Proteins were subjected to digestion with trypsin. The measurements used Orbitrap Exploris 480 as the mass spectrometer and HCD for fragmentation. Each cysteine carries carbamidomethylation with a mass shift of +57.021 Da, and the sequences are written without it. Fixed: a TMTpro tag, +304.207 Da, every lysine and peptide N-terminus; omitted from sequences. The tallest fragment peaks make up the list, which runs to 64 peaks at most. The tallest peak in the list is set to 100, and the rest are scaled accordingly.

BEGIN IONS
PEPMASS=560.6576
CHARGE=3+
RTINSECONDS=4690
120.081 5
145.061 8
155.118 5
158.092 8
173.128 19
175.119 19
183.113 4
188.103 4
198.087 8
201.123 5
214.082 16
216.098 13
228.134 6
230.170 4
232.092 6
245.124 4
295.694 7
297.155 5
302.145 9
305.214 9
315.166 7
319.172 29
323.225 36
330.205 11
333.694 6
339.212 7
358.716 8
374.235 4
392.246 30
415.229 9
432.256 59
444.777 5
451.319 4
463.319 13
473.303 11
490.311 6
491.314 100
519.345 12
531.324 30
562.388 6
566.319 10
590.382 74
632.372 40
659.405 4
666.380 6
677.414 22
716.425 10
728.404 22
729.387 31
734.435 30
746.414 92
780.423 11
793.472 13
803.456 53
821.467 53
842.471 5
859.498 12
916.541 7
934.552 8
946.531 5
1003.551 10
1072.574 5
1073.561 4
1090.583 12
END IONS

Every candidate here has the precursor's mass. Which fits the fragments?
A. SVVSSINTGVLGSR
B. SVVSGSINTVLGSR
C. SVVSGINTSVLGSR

Candidate B: SVVSGSINTVLGSR. Compare the matched b and y ions: 10 for A, 17 for B and 12 for C.

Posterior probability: 99%
Explained peaks:
y_1 175.119
y_3 319.172
y_4 432.256
y_5 531.324
y_6 632.372
y_7 746.414
y_8 859.498
y_9 946.531
y_10 1003.551
y_11 1090.583
b_1 392.246
b_2 491.314
b_3 590.382
b_4 677.414
b_5 734.435
b_6 821.467
b_7 934.552
y_1-NH3 158.092
y_2-NH3 245.124
y_3-NH3 302.145
y_4-NH3 415.229
y_7-H2O 728.404
y_7-NH3 729.387
y_8-NH3 842.471
y_11-H2O 1072.574
y_11-NH3 1073.561
b_2-H2O 473.303
b_4-H2O 659.405
b_5-H2O 716.425
b_6-H2O 803.456
b_7-H2O 916.541
a_2 463.319
a_3 562.388
a_6 793.472
internal SG 145.061
internal SI-CO 173.128
internal SI-H2O 183.113
internal NT-CO 188.103
internal NT-H2O 198.087
internal SI 201.123
internal SGS-H2O 214.082
internal NT 216.098
internal IN 228.134
internal SGS 232.092
internal SIN-H2O 297.155
internal SIN 315.166
cleaved tag 305.214